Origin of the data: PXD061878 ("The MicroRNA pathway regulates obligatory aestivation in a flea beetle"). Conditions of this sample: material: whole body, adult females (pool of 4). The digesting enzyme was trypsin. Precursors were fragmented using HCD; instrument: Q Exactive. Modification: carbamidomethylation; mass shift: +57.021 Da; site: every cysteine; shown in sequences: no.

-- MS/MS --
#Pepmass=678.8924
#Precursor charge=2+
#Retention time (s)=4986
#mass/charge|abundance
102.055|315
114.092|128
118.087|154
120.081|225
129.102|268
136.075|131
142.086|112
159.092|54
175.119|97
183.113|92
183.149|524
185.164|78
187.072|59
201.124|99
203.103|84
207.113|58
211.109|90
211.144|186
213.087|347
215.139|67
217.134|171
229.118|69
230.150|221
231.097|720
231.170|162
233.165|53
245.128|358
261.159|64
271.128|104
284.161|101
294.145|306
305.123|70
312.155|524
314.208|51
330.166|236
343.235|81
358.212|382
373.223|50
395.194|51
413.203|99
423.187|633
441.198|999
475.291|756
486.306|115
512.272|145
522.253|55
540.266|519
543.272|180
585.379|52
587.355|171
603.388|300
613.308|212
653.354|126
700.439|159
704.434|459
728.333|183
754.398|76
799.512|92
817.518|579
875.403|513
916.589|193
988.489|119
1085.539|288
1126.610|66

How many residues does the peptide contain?
Residues: 12.

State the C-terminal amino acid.
Valine [V].

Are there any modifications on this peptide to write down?
Yes, it bears cyclisation to pyroglutamate on the N-terminus.

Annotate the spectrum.
b4 (441.198), y4 (475.291), int. TE (231.097), b4-H2O (423.187), y7 (817.518), b3 (312.155), b5 (540.266), y6 (704.434), int. PFL (358.212), int. PF (245.128), int. TE-H2O (213.087), imm E (102.055), b3-H2O (294.145), y5 (603.388), int. VTE (330.166), imm F (120.081), int. TK (230.150), y8 (916.589), int. PF-CO (217.134), y2 (231.170), y1 (118.087), a5 (512.272), b6 (653.354), int. KPFL (486.306), a3 (284.161), int. VT (201.124), a4 (413.203), a2 (183.113), y7-H2O (799.512), b2 (211.109), int. TE-CO (203.103), int. ITK (343.235), b7 (754.398), int. EV (229.118), int. IT (215.139), b10 (1126.610), int. FL (261.159), b5-H2O (522.253), int. FL-CO (233.165), int. VIT (314.208), int. KPF (373.223)

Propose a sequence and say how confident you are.
* [Gln->pyro-Glu]-QVTEVITKPFLV | high, 99%

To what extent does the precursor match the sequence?
Expected m/z 678.8923; deviation +0.1 ppm.

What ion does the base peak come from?
That peak, m/z 441.198, is b4: the first 4 residues (QVTE), charge 1+.